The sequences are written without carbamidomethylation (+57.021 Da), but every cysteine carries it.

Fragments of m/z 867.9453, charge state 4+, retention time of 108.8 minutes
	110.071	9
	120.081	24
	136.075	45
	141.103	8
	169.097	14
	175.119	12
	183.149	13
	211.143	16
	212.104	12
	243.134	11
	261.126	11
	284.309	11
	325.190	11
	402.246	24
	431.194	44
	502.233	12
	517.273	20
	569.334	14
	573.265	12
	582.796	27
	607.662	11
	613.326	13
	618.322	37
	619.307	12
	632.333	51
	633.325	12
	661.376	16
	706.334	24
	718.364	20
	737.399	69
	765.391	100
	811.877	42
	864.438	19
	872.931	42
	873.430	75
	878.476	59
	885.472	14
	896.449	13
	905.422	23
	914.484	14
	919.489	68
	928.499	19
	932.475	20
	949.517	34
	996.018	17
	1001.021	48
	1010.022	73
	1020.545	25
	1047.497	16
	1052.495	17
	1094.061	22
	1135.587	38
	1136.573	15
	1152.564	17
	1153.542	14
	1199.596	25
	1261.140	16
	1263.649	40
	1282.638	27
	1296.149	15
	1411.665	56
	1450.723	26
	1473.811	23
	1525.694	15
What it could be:
1. RTM[+15.9949]DVPPTIHVPLPPTSYPAFDAAIFTDIGGR (prob. 0.90)
Modified residues: oxidation on M3
Calculated mass: 3467.7548 Da
Error: -0.8 ppm
Intensity explained: 65%
Cleavages seen: 15 of 31
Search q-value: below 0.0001
Source protein: Serine-threonine phosophatase 2C (PP2C) (TGME49_231850, A0A125YZ64)
Taxon: Toxoplasma gondii
What each peak is: immonium H 110.071, immonium F 120.081, immonium Y 136.075, int PA-CO 141.103, int PA 169.097, y1 175.119, int PL-CO 183.149, int PL 211.143, int YP 261.126, y4 402.246, int PAFD 431.194, int PAFDA 502.233, y5 517.273, int PAFDAA 573.265, b10²⁺ 582.796, y6 618.322, b11²⁺ 632.333, b13²⁺ 737.399, y7 765.391, b24³⁺ 864.438, y8 878.476, b17-H2O²⁺ 919.489, b17²⁺ 928.499, y9-NH3 932.475, y9 949.517, b18-H2O²⁺ 1001.021, b18²⁺ 1010.022, y10 1020.545, b20²⁺ 1094.061, y11 1135.587, b11 1263.649, y12 1282.638, b24²⁺ 1296.149, y14 1450.723, b13 1473.811

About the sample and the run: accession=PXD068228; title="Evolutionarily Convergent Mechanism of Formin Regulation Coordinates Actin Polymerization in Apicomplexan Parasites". This sample is of Toxoplasma gondii ME49 origin. Experimental condition: strain: ME49; extract: in-gel tryptic digest. Protein digestion was performed with trypsin. Source instrument: Orbitrap Eclipse.